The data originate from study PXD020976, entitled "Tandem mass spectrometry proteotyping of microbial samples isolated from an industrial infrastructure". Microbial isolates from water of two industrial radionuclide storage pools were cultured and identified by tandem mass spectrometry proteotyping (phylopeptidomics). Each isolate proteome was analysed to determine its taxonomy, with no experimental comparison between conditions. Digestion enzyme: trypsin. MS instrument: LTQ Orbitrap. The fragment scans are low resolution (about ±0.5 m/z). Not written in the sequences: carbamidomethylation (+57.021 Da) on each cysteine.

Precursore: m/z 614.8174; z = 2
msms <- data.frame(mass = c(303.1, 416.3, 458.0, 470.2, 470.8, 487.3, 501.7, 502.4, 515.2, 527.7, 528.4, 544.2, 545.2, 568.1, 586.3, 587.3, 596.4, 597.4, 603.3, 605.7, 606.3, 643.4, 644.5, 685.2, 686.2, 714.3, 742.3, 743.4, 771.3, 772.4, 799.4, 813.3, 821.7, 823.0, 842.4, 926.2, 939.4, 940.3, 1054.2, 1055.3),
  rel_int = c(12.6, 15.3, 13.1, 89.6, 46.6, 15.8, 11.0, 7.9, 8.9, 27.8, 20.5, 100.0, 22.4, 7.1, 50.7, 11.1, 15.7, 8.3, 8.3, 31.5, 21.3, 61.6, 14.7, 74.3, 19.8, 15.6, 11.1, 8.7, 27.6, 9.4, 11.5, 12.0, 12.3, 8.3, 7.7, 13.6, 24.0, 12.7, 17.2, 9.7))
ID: SSDPAGAVGALQR
Estimated probability: 0.99
Not ruled out: none
Modified residues: none
Monoisotopic mass: 1227.6208 Da
Error: -0.4 ppm
Share of listed intensity explained: 79%
Measured neutral mass: 1227.620 Da
Residues whose order the peaks leave open: Q12-R13
Annotation:
ion	m/z
y2	303.1
y3	416.3
b5	458.0
y10++	470.2
y4	487.3
b6	515.2
y11++	527.7
y5	544.2
y5 isotope	545.2
b7-H2O	568.1
b7	586.3
b7 isotope	587.3
parent-H2O++	605.7
y6	643.4
y6 isotope	644.5
b8	685.2
b8 isotope	686.2
y7	714.3
b9	742.3
y8	771.3
y8 isotope	772.4
b10	813.3
y9	842.4
b11	926.2
y10	939.4
y10 isotope	940.3
b12 or y11	1054.2